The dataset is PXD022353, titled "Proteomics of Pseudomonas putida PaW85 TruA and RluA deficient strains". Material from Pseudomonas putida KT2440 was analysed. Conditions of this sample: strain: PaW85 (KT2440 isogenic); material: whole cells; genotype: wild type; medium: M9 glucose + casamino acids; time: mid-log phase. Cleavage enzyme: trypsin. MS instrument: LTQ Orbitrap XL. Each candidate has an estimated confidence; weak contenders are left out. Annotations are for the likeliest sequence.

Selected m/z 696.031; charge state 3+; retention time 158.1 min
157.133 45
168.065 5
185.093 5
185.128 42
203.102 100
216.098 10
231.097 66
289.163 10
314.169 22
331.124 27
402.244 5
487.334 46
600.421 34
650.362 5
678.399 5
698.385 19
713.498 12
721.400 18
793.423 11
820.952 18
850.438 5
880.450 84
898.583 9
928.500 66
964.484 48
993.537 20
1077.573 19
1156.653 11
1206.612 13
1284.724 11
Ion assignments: {"y4+": 487.334, "y5+ +I": 600.421, "y6+ +L": 713.498, "y8+ +NA": 898.583, "y10+ +EE": 1156.653, "y11+ +Q": 1284.724, "y14++ +DLQ": 820.952, "y16++ +SQ": 928.500, "b2+ +TE": 231.097, "y12-NH3++": 698.385, "a2+": 203.102, "AL-CO internal": 157.133, "AL internal": 185.128, "SQ internal": 216.098, "SQD internal": 331.124}
Rank 1: TESQDLQQEENALIALRK (confidence 90%)
Modified residues: none | Chemical formula: C87H148N26O33 | Theoretical neutral mass: 2085.0702 Da | Intensity explained: 65% | Bonds covered: 8 of 17 | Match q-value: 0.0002 | Protein match: Lysine--tRNA ligase (lysS, Q88MS3) | Protein positions: 6-23 | Taxon: Pseudomonas putida | Observed mass: 2085.071 Da | Residues whose order the peaks leave open: T1-E2, S3-Q4, D5-Q7, N11-A12, A15-K18